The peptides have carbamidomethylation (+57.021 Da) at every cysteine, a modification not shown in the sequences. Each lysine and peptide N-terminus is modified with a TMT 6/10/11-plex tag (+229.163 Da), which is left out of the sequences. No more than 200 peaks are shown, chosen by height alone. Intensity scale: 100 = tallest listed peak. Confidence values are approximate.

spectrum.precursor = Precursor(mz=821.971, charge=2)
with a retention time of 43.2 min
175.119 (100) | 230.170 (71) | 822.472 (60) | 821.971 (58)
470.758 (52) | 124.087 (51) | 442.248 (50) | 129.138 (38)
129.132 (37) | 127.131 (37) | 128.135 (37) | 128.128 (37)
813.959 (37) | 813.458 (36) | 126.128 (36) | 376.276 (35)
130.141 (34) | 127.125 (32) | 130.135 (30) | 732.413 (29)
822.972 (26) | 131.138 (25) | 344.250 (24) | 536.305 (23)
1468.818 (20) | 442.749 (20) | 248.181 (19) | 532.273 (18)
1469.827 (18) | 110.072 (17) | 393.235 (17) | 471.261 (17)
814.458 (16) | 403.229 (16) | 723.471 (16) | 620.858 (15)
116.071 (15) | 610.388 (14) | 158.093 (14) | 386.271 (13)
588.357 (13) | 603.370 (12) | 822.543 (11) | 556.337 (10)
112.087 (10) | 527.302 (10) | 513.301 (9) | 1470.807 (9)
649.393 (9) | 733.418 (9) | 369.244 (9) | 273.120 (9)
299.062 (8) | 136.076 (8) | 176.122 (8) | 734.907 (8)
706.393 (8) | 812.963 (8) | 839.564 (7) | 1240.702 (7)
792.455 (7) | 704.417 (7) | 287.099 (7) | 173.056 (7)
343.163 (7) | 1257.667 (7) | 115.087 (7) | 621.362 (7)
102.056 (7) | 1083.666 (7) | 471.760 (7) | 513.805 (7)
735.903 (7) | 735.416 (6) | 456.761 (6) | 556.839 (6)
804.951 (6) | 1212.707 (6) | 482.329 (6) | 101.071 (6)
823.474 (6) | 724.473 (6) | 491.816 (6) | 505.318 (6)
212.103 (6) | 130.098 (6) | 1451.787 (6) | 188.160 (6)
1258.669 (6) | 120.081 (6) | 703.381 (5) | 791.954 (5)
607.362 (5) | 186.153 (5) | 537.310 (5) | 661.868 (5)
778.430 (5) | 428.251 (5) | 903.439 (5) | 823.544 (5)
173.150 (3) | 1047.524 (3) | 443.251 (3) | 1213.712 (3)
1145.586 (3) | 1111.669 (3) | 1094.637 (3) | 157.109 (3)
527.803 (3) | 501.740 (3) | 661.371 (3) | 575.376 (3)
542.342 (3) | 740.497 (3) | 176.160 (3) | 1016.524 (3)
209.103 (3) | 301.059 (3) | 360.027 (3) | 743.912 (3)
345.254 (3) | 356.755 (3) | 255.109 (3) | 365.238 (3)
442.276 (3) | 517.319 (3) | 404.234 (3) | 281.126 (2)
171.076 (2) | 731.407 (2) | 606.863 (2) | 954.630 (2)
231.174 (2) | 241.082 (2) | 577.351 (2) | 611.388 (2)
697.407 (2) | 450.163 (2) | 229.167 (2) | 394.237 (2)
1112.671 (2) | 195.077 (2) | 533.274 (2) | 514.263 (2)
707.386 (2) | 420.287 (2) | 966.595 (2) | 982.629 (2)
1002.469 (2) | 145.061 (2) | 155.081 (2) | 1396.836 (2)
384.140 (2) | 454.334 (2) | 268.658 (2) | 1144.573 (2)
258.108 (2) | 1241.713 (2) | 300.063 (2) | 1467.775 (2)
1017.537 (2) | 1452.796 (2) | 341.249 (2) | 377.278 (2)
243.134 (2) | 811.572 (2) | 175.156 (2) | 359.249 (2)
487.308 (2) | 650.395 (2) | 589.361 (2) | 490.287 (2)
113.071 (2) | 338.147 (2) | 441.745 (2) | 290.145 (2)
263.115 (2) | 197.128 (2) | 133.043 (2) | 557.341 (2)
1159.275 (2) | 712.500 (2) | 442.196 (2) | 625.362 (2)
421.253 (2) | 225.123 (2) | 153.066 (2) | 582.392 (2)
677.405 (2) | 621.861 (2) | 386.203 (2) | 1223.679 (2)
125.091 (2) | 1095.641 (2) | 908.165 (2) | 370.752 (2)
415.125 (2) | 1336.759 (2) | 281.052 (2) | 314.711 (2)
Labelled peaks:
y1	175.119
intact tag	230.170
precursor^2+ M+1	822.472
precursor^2+	821.971
reporter ion	129.138
reporter ion	129.132
reporter ion	127.131
reporter ion	128.135
reporter ion	128.128
precursor-NH3^2+ M+1	813.959
precursor-NH3^2+	813.458
reporter ion	126.128
reporter ion	130.141
reporter ion	127.125
reporter ion	130.135
precursor^2+ M+2	822.972
reporter ion	131.138
b10	1468.818
y4	532.273
b10 M+1	1469.827
precursor-NH3^2+ M+2	814.458
y3	403.229
b4-NH3	723.471
b8^2+	620.858
b3-NH3	610.388
y1-NH3	158.093
b1	386.271
b7^2+	556.337
imm(R-NH3)	112.087
y2-NH3	273.120
y1 M+1	176.122
b10^2+	734.907
precursor-H2O^2+	812.963
b8	1240.702
y10	1257.667
b8^2+ M+1	621.362
imm(E)	102.056
a7	1083.666
b7^2+ M+1	556.839
a8	1212.707
b2-NH3	482.329
imm(Q)	101.071
precursor^2+ M+3	823.474
b4-NH3 M+1	724.473
b6^2+	491.816
b10-NH3	1451.787
y10 M+1	1258.669
y7	903.439
a8 M+1	1213.712
y9 M+1	1145.586
b7	1111.669
b7-NH3	1094.637
y1-H2O	157.109
b4	740.497
y8	1016.524
y3 M+1	404.234
a6	954.630
intact tag M+1	231.174
b3-NH3 M+1	611.388
b7 M+1	1112.671
y4 M+1	533.274
y4-H2O	514.263
b6	982.629
y9	1144.573
b8 M+1	1241.713
b10-NH3 M+1	1452.796
y2	290.145
b7^2+ M+2	557.341
a4	712.500
b9^2+	677.405
b8^2+ M+2	621.861
y3-NH3	386.203
b8-NH3	1223.679
b7-NH3 M+1	1095.641
b9-NH3	1336.759
First choice: RIQLLEEELDR (almost certain, 99%)
Mods: only the fixed ones; Monoisotopic mass: 1641.9253 Da; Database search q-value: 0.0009; From protein: Tropomyosin alpha-4 chain (Tpm4, Q6IRU2); Measured neutral mass: 1641.927 Da; Order not fixed by the main ion series: L5-E6

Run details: Sample organism: Mus musculus. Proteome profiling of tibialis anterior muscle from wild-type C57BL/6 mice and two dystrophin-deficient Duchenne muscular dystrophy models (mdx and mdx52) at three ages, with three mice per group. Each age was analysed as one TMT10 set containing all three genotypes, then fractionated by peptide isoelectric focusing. The sample: strain: C57BL/6 background; material: tibialis anterior muscle; health: mixed: healthy and Duchenne muscular dystrophy models; multiplexed genotypes: wild type, mdx, mdx52 (3 mice each); fraction: IEF fraction 72. The peptides result from digestion with trypsin. Tandem mass spectra were obtained on Q Exactive by means of HCD fragmentation.